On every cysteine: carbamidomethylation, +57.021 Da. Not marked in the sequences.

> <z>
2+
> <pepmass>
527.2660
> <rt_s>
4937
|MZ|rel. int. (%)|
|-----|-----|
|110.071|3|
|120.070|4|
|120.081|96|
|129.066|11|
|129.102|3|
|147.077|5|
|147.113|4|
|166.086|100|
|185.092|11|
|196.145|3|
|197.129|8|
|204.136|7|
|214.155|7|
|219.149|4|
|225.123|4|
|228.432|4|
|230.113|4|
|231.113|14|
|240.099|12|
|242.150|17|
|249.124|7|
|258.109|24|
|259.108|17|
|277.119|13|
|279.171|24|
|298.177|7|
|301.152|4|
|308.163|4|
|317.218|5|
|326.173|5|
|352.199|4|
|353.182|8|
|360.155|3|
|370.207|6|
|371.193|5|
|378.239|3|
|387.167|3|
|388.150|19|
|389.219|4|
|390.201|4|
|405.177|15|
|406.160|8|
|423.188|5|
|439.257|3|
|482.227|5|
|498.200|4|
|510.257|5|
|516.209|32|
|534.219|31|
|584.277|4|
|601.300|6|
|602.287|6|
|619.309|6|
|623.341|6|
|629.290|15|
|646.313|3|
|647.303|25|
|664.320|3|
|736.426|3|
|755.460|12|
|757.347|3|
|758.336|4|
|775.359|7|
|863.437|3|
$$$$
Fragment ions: 120.08 = Imm-F | 166.09 = y(1) | 214.16 = internal QI-CO | 230.11 = internal EQ-CO | 240.10 = internal EQ-H2O | 242.15 = internal QI | 249.12 = a(2) | 258.11 = internal EQ | 259.11 = b(2)-H2O | 277.12 = b(2) | 279.17 = y(2) | 353.18 = internal EQI-H2O | 370.21 = internal QIQ | 371.19 = internal EQI | 387.17 = internal FEQ-H2O | 388.15 = b(3)-H2O | 389.22 = y(3)-H2O | 390.20 = y(3)-NH3 | 405.18 = internal FEQ | 406.16 = b(3) | 516.21 = b(4)-H2O | 534.22 = b(4) | 619.31 = a(5) | 629.29 = b(5)-H2O | 647.30 = b(5) | 757.35 = b(6)-H2O | 758.34 = b(6)-NH3 | 775.36 = b(6)
Peptide call: EFEQIQIF - secure, 99%
Mods: none; Precursor mass error: -0.4 ppm; Explained intensity: 73%; Cleavages seen: 6 of 7; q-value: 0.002; Source protein: Collagen alpha-5(VI) chain (Col6a5, A0A0G2JTX7); Protein positions: 483-490; Precursor neutral mass: 1052.517 Da; Order not shown by the fragments: E1-F2

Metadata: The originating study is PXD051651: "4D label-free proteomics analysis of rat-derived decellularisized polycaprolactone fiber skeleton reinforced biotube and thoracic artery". The biological material was derived from Rattus norvegicus. Decellularized scaffolds trypsin-digested; peptides separated on EASY-nLC 1000 nano-UHPLC, NSI ionization, analysed label-free (4D) on Orbitrap Exploris 480. Sample details: material: decellularized polycaprolactone fiber reinforced biotube. Digestion: trypsin. The data were collected using HCD fragmentation.